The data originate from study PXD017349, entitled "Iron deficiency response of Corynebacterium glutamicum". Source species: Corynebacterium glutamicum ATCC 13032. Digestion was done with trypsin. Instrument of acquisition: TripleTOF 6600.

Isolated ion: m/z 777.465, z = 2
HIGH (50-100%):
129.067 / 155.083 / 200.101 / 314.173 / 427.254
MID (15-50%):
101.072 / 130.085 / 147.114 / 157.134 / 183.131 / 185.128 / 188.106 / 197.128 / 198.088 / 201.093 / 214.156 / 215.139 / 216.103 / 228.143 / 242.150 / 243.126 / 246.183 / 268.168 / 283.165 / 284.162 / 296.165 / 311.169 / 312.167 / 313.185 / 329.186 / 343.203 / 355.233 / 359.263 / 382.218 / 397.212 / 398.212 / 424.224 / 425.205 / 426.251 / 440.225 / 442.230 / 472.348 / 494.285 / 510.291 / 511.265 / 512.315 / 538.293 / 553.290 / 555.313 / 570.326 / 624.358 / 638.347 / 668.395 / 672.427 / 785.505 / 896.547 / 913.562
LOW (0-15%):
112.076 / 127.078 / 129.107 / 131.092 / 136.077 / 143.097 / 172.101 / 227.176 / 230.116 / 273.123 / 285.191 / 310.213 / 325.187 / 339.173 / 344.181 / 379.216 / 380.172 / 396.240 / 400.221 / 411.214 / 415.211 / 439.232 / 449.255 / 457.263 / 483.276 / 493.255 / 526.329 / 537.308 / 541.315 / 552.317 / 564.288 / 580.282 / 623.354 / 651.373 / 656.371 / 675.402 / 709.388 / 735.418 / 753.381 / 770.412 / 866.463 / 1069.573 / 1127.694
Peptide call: GAALNTIQIAELLVK, very strong, 99%
Matched intensity: 28% | Bonds covered: 11 of 14 | Species: Corynebacterium glutamicum | Neutral mass: 1552.915 Da | Order not shown by the fragments: G1-A2, T6-I7, A10-E11
What each peak is: a(2) at 101.072; b(2) at 129.067; y(1)-17 at 130.085; y(1) at 147.114; b(3) at 200.101; y(2) at 246.183; a(4) at 285.191; b(4) at 313.185; internal IQI at 355.233; y(3) at 359.263; internal IAEL at 427.254; internal QIAE at 442.230; y(4) at 472.348; b(7)-18 at 623.354; y(6) at 672.427; y(7) at 785.505; y(8)-17 at 896.547; y(8) at 913.562; y(10) at 1127.694